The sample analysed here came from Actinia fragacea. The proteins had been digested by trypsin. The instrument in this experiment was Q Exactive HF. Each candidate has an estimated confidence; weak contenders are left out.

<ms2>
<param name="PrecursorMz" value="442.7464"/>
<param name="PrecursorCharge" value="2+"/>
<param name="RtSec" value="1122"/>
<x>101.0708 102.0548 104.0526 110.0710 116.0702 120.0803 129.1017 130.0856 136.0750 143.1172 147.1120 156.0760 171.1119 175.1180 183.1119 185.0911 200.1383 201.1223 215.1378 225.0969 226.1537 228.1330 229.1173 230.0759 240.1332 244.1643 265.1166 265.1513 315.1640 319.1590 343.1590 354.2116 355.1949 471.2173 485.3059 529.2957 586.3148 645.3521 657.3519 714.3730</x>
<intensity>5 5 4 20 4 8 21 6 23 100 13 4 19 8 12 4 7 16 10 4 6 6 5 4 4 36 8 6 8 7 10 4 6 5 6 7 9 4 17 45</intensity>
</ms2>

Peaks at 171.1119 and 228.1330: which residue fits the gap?
gap=57.0211; residue=glycine (G); residue mass=57.0215

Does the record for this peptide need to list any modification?
No reportable modification.

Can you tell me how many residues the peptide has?
Residue count: 9.

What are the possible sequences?
GIGGDIQPK (confidence 0.99)

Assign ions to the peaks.
y1	147.1120
y2	244.1643
y4	485.3059
y6	657.3519
y7	714.3730
b2	171.1119
b3	228.1330
y1-H2O	129.1017
y1-NH3	130.0856
y2-H2O	226.1537
y3-H2O	354.2116
y3-NH3	355.1949
a2	143.1172
a3	200.1383
int(DI-CO)	201.1223
int(DI)	229.1173
int(GGD)	230.0759
int(IGGD)	343.1590
imm Q	101.0708